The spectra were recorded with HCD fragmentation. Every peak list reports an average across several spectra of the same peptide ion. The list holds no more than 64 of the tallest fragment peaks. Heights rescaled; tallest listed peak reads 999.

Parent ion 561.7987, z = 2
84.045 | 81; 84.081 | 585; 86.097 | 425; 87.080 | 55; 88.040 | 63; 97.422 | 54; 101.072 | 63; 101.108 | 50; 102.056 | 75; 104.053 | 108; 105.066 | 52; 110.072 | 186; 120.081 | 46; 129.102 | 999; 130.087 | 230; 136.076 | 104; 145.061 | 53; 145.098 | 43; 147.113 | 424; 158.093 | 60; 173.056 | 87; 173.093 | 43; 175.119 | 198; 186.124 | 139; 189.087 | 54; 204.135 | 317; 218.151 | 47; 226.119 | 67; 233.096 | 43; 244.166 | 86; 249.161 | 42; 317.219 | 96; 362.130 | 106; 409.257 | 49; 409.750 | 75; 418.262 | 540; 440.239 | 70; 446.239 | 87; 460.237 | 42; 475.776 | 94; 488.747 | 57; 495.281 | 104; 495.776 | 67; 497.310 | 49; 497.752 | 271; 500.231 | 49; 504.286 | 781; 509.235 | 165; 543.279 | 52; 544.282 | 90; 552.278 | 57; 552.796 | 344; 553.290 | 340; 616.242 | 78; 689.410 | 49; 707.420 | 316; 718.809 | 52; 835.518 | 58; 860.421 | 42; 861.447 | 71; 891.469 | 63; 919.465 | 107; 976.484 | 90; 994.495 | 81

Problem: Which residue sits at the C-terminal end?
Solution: It is lysine (K).

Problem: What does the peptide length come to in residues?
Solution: The peptide has 10 residues.

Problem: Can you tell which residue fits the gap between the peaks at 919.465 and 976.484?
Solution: A difference of 57.019 is observed; it matches glycine (G), residue mass 57.021.

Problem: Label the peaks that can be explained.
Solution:
147.113: y1+ +K
204.135: y2+ +G
317.219: y3+ +L
707.420: y6+ +SRF
835.518: y7+ +K
418.262: y7++
475.776: y8++ +D
504.286: y9++ +G
173.056: b2+ +DG
919.465: b8+
460.237: b8++
976.484: b9+ +G
488.747: b9++
129.102: y1-H2O+
130.087: y1-NH3+
186.124: y2-H2O+
689.410: y6-H2O+
409.257: y7-H2O++
409.750: y7-NH3++
495.281: y9-H2O++
495.776: y9-NH3++
88.040: a1+
145.061: a2+
891.469: a8+
552.796: parent-H2O++
553.290: parent-NH3++
84.081: imm K-NH3
86.097: imm L/I
101.108: imm K
120.081: imm F

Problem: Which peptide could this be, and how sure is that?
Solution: DGDKSRFLGK
Certainty: 99%